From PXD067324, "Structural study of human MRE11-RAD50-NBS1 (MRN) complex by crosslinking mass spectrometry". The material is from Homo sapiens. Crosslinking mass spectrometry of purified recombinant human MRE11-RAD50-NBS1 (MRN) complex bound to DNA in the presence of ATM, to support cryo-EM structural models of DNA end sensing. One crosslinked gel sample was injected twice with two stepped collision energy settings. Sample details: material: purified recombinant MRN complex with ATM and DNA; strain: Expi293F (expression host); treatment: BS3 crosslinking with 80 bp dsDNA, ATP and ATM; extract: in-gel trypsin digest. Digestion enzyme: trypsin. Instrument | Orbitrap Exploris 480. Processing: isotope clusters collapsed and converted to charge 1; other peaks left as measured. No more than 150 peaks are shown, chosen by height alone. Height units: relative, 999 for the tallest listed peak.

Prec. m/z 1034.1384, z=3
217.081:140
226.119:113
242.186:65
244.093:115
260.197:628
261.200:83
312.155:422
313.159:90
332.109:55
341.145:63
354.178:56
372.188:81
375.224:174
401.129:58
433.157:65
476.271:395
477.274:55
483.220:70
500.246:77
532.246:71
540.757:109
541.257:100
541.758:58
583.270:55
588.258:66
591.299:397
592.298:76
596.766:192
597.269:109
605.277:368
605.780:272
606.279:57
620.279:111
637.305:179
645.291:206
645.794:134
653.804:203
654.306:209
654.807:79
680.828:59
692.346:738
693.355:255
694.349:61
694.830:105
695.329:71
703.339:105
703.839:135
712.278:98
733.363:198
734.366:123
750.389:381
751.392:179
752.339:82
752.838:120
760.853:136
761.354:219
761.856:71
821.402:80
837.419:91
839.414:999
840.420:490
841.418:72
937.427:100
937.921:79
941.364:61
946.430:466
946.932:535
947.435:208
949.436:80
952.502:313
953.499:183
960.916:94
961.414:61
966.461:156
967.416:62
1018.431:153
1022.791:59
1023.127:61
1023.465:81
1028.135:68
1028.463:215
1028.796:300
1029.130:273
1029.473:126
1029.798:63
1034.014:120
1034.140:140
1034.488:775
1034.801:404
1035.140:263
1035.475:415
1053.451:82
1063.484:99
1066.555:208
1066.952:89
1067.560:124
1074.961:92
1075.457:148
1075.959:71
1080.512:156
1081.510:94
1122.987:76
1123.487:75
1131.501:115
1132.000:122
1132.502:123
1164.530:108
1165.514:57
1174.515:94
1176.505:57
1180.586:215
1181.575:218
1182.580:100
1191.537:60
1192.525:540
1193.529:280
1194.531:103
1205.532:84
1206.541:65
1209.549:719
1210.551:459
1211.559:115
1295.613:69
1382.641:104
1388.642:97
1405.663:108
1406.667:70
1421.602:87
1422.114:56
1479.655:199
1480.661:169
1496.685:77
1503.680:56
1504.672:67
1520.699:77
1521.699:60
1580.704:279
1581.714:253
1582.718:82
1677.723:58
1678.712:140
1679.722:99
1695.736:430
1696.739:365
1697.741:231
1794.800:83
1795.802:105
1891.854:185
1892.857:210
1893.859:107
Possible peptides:
#1 NKEQHLSENEPVDTN[Ammonia-loss]SDNNLFTDTDLK	0.70
Peak labels: 260.20 [y(2)]; 375.22 [y(3)]; 476.27 [y(4)]; 591.30 [y(5)]; 692.35 [y(6)]; 839.41 [y(7)]; 952.50 [y(8)]; 1180.59 [y(10)]; 1295.61 [y(11)]; 1382.64 [y(12)]; 1479.66 [y(13)]; 1580.70 [y(14)]; 1695.74 [y(15)]; 1794.80 [y(16)]; 1891.85 [y(17)]; 946.43 [y(17)++]; 372.19 [b(3)]; 500.25 [b(4)]; 637.31 [b(5)]; 750.39 [b(6)]; 837.42 [b(7)]; 966.46 [b(8)]; 1080.51 [b(9)]; 540.76 [b(9)++]; 1209.55 [b(10)]; 605.28 [b(10)++]; 653.80 [b(11)++]; 1405.66 [b(12)]; 703.34 [b(12)++]; 1520.70 [b(13)]; 760.85 [b(13)++]; 960.92 [b(17)++]; 1074.96 [b(19)++]; 1131.50 [b(20)++]; 242.19 [y(2)-H2O]; 821.40 [y(7)-H2O]; 1677.72 [y(15)-H2O]; 1678.71 [y(15)-NH3]; 937.43 [y(17)-H2O++]; 226.12 [b(2)-NH3]; 354.18 [b(3)-H2O]; 483.22 [b(4)-NH3]; 620.28 [b(5)-NH3]; 733.36 [b(6)-NH3]; 949.44 [b(8)-NH3]; 1063.48 [b(9)-NH3]; 532.25 [b(9)-NH3++]; 1191.54 [b(10)-H2O]; 1192.53 [b(10)-NH3]; 596.77 [b(10)-NH3++]; 645.29 [b(11)-NH3++]; 1388.64 [b(12)-NH3]; 694.83 [b(12)-NH3++]; 1503.68 [b(13)-NH3]; 752.34 [b(13)-NH3++]; 1122.99 [b(20)-NH3++]; 1028.14 [prec-H2O+++]; 1028.46 [prec-NH3+++]; 1034.14 [prec+++]; 217.08 [int SE]; 244.09 [int EN]; 312.16 [int PVD]; 332.11 [int DTD]; 341.15 [int NEP]; 401.13 [int DTN[Ammonia-loss]S]; 433.16 [int TDTD]; 261.20 [y(2) isotope]; 313.16 [int PVD isotope]; 477.27 [y(4) isotope]; 541.26 [b(9)++ isotope]; 541.76 [b(9)++ 2nd isotope]; 592.30 [y(5) isotope]; 597.27 [b(10)-NH3++ isotope]; 605.78 [b(10)++ isotope]; 606.28 [b(10)++ 2nd isotope]; 645.79 [b(11)-NH3++ isotope]; 654.31 [b(11)++ isotope]; 654.81 [b(11)++ 2nd isotope]; 693.36 [y(6) isotope]; 695.33 [b(12)-NH3++ isotope]; 703.84 [b(12)++ isotope]; 734.37 [b(6)-NH3 isotope]; 751.39 [b(6) isotope]; 752.84 [b(13)-NH3++ isotope]; 761.35 [b(13)++ isotope]; 761.86 [b(13)++ 2nd isotope]; 840.42 [y(7) isotope]; 841.42 [y(7) 2nd isotope]; 937.92 [y(17)-H2O++ isotope]; 946.93 [y(17)++ isotope]; 947.44 [y(17)++ 2nd isotope]; 953.50 [y(8) isotope]; 961.41 [b(17)++ isotope]; 1028.80 [prec-NH3+++ isotope]; 1029.13 [prec-NH3+++ 2nd isotope]; 1029.47 [prec-NH3+++ 3rd isotope]; 1075.46 [b(19)++ isotope]; 1075.96 [b(19)++ 2nd isotope]; 1081.51 [b(9) isotope]; 1123.49 [b(20)-NH3++ isotope]; 1132.00 [b(20)++ isotope]; 1132.50 [b(20)++ 2nd isotope]; 1193.53 [b(10)-NH3 isotope]; 1194.53 [b(10)-NH3 2nd isotope]; 1210.55 [b(10) isotope]; 1211.56 [b(10) 2nd isotope]; 1406.67 [b(12) isotope]; 1480.66 [y(13) isotope]; 1504.67 [b(13)-NH3 isotope]; 1521.70 [b(13) isotope]; 1581.71 [y(14) isotope]; 1582.72 [y(14) 2nd isotope]; 1679.72 [y(15)-NH3 isotope]; 1696.74 [y(15) isotope]; 1697.74 [y(15) 2nd isotope]; 1795.80 [y(16) isotope]; 1892.86 [y(17) isotope]; 1893.86 [y(17) 2nd isotope]